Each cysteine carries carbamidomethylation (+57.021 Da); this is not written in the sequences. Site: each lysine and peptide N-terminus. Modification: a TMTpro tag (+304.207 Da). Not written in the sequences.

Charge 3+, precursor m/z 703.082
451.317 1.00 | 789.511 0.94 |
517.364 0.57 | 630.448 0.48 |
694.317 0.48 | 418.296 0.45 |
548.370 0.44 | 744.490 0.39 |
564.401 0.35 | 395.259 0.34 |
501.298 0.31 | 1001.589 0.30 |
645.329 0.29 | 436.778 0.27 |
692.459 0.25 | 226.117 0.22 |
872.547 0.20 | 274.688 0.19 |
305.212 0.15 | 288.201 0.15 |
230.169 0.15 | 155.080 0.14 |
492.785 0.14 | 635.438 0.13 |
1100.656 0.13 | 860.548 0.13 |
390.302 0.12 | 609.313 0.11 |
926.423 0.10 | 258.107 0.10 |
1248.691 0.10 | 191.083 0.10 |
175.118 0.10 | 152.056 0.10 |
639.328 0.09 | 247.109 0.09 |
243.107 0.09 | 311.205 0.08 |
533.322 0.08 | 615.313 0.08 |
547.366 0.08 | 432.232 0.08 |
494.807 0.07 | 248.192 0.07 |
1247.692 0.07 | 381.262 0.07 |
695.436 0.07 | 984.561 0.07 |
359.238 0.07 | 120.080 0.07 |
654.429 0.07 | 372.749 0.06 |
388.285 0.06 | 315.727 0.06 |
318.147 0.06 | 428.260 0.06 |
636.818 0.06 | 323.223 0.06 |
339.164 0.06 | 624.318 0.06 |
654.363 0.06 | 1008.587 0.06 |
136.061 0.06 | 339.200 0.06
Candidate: IVLNQEVM[Oxidation]APGAIK (0.99)
Modifications: oxidation on M8
Monoisotopic mass: 2106.2368 Da
Backbone bonds with an ion: 13 of 13
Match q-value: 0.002
Precursor neutral mass: 2106.224 Da
Stretches of unproven order: none
Annotation: 451.317 y1; 564.401 y2; 635.438 y3; 692.459 y4; 789.511 y5; 395.259 y5(2+); 860.548 y6; 418.296 b1; 517.364 b2; 630.448 b3; 744.490 b4; 872.547 b5; 1001.589 b6; 1100.656 b7; 1247.692 b8; 984.561 b6-17; 390.302 a1; 155.080 internal PG; 226.117 internal APG; 243.107 internal NQ; 247.109 internal VM[Oxidation]; 258.107 internal QE; 318.147 internal VM[Oxidation]A; 339.200 internal PGAI; 305.212 intact tag; 1248.691 b8+i

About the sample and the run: Sample conditions: fraction: 1. Proteins were digested with trypsin. Fragmentation by HCD.